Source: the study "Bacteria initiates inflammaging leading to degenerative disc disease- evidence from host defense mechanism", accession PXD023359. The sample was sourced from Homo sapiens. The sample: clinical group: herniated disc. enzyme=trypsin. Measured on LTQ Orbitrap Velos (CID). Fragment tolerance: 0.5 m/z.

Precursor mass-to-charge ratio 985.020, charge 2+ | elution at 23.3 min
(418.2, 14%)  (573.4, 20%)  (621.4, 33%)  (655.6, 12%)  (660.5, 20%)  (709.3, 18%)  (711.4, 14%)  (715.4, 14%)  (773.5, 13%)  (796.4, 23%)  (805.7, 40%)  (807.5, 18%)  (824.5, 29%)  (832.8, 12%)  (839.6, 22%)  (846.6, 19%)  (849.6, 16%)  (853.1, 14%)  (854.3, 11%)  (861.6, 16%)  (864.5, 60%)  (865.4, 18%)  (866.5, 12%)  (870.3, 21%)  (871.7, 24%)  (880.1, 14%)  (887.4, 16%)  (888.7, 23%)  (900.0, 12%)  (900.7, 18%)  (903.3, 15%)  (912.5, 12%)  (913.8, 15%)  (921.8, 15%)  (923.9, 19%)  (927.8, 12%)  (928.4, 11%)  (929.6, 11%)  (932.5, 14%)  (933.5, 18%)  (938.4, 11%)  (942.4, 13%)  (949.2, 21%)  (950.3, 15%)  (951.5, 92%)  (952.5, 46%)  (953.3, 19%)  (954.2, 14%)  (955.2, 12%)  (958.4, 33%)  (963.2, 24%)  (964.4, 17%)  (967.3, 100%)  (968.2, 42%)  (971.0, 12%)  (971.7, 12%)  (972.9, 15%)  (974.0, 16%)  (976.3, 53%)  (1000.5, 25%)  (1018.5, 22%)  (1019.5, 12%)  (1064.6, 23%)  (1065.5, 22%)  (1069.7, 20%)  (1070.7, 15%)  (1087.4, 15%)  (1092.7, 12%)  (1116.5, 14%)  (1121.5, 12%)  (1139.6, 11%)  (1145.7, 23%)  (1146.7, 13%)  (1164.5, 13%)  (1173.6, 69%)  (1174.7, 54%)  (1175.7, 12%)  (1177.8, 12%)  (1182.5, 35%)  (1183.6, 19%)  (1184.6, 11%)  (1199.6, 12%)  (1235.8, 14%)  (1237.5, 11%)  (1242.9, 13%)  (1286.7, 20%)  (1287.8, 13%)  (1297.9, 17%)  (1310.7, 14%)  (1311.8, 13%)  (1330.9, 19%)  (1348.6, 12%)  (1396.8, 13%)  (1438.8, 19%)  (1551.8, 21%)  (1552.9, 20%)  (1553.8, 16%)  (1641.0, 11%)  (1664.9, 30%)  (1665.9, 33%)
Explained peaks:
y_4 418.2
y_10 2+ 573.4
a_8 796.4
b_8-NH3 807.5
b_8 824.5
y_8 900.7
y_9 971.7
precursor-H2O 2+ 976.3
b_10 1069.7
b_10 M+1 1070.7
y_10 1145.7
y_10 M+1 1146.7
b_11 1182.5
b_11 M+1 1183.6
b_12 1310.7
b_12 M+1 1311.8
b_13 1438.8
b_14 1551.8
b_14 M+1 1552.9
y_15 1641.0
b_15 1664.9
b_15 M+1 1665.9
Peptide call: GRDQGPNVC[Propionamide]ALQQILGTK
Confidence: 0.75
Alternatives: anything else 0.25